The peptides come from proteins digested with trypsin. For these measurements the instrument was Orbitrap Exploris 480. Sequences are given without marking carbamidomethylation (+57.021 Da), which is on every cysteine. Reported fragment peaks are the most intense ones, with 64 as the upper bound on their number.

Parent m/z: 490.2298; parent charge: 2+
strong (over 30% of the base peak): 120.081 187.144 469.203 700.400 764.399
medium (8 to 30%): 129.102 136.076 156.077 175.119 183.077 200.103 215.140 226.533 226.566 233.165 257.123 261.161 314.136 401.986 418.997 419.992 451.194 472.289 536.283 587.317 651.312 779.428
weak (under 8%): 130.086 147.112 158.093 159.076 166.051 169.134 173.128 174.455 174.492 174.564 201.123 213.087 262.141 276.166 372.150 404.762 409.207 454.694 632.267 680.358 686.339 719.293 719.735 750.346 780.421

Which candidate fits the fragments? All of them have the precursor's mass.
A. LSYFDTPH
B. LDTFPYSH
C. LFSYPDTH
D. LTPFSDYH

Candidate C.

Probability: 99%
Peaks accounted for:
156.077,y1
257.123,y2
372.150,y3
469.203,y4
632.267,y5
719.293,y6
261.161,b2
451.194,y4-H2O
233.165,a2
314.136,int. PDT
120.081,immonium F
136.076,immonium Y